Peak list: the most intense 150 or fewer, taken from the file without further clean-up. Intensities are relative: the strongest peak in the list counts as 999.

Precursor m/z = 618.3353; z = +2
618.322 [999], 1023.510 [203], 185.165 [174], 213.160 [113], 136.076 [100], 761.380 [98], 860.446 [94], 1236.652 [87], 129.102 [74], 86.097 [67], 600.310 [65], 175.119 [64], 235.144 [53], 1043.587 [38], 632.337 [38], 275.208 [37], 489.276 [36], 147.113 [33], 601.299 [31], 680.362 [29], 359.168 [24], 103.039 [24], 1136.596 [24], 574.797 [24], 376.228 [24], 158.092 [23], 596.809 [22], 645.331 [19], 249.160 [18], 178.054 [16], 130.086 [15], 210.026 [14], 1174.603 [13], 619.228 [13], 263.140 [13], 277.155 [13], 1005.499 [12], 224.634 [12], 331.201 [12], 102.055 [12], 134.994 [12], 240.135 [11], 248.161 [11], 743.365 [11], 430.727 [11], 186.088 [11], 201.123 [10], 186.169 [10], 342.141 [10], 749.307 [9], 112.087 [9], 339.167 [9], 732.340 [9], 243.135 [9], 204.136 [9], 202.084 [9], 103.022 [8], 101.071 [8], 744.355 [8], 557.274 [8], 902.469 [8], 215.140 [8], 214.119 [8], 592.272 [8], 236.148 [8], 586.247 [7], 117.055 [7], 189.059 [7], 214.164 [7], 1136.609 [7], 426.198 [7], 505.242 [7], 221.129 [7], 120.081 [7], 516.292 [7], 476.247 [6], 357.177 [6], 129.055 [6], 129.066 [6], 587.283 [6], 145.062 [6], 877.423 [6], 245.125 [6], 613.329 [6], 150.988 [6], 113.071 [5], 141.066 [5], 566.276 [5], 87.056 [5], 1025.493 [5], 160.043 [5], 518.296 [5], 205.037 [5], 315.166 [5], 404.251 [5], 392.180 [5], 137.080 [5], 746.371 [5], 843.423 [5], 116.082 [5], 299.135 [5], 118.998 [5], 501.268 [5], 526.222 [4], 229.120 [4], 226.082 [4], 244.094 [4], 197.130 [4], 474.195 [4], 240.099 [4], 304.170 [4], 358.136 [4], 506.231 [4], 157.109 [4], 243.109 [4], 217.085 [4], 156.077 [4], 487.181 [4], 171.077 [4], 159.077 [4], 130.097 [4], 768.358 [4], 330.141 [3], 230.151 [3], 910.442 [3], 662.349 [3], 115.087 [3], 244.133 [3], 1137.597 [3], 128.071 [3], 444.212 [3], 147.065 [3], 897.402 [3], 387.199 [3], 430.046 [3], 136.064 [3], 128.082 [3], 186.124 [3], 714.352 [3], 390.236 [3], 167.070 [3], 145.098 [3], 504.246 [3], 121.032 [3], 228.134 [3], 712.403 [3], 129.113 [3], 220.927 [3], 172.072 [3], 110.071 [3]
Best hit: VLYVENQDKK (0.99)
Modified residues: none | Precursor error: +0.2 ppm | Bond coverage: 9 of 9 | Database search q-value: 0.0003 | Protein's organism: Saccharomyces cerevisiae | Observed mass: 1234.656 Da
Assigned peaks: y8 = 1023.510, a2 = 185.165, b2 = 213.160, immonium Y = 136.076, y6 = 761.380, y7 = 860.446, y1-H2O = 129.102, immonium L/I = 86.097, int(YV-CO) = 235.144, y5 = 632.337, y2 = 275.208, y1 = 147.113, y9 = 1136.596, b3 = 376.228, int(LY-CO) = 249.160, y1-NH3 = 130.086, int(YV) = 263.140, int(LY) = 277.155, y8-H2O = 1005.499, immonium E = 102.055, y6-H2O = 743.365, y7 2+ = 430.727, int(VE-CO) = 201.123, a2 iso1 = 186.169, immonium Q = 101.071, y6-NH3 = 744.355, int(YV-CO) iso1 = 236.148, b2 iso1 = 214.164, immonium N = 87.056, y4 = 518.296, int(YVE) = 392.180, immonium Y iso1 = 137.080, y7-NH3 = 843.423, y4-NH3 = 501.268, int(VE) = 229.120, int(EN-H2O) = 226.082, int(EN) = 244.094, int(NQD) = 358.136, int(NQ) = 243.109, int(ENQD) = 487.181, y9 iso1 = 1137.597, y3 = 390.236

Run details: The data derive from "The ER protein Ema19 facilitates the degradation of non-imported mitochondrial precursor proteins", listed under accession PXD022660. The study covers Chlamydomonas reinhardtii and Saccharomyces cerevisiae. The enzyme used for digestion was trypsin. The peptides were measured on Q Exactive HF. Multiply charged fragments may be listed at their singly charged m/z, since the data were charge-deconvoluted.